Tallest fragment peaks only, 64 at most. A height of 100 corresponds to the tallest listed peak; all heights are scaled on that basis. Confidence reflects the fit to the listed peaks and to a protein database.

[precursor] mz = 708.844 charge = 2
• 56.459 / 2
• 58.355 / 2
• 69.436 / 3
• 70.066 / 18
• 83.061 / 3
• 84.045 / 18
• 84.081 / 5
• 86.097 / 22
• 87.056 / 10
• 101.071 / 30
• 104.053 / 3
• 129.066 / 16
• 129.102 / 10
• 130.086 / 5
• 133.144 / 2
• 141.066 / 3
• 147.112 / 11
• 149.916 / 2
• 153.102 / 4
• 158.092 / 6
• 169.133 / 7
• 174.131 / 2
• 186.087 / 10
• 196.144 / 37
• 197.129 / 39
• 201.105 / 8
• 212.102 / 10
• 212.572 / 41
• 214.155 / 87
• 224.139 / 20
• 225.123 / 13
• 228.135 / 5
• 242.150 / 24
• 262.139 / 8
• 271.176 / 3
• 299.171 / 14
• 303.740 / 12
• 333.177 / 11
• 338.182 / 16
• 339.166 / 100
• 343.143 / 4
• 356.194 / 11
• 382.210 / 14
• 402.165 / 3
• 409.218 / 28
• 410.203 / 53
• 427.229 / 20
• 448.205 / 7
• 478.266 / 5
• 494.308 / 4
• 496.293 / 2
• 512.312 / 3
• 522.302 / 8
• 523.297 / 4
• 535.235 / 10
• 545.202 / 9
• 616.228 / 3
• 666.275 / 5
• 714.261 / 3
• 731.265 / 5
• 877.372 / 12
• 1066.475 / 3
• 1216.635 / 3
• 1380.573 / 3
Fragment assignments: 147.112 -> y_1, 262.139 -> y_2, 333.177 -> y_3, 448.205 -> y_4, 535.235 -> y_5, 666.275 -> y_6, 877.372 -> y_8, 242.150 -> b_2, 356.194 -> b_3, 427.229 -> b_4, 129.102 -> y_1-H2O, 130.086 -> y_1-NH3, 224.139 -> b_2-H2O, 225.123 -> b_2-NH3, 338.182 -> b_3-H2O, 339.166 -> b_3-NH3, 409.218 -> b_4-H2O, 410.203 -> b_4-NH3, 522.302 -> b_5-H2O, 101.071 -> a_1, 214.155 -> a_2, 158.092 -> int(NA-CO), 186.087 -> int(NA), 212.102 -> int(PN), 228.135 -> int(IN), 299.171 -> int(INA), 343.143 -> int(PNM), 545.202 -> int(PNMSD), 70.066 -> imm P, 84.045 -> imm Q-NH3, 84.081 -> imm K-NH3, 86.097 -> imm L/I, 87.056 -> imm N, 104.053 -> imm M
Call: QINALPNMSDADK, probability 99%
PTMs: none | Molecular formula: C58H97N17O22S | Monoisotopic mass: 1415.6715 Da | Matched intensity: 72% | Bonds covered: 10 of 12 | Neutral mass: 1415.673 Da | Order taken from the database: Q1-I2, P6-N7

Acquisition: The specimen is from Fructobacillus tropaeoli. Sample details: strain: CRL 2034; material: cell-free extract; medium: MRSf; time: 24 h growth; extract: size-exclusion chromatography selenium peak fraction, trypsin digest. The protein sample was treated with trypsin for digestion. Instrument: Q Exactive HF (fragmentation by HCD).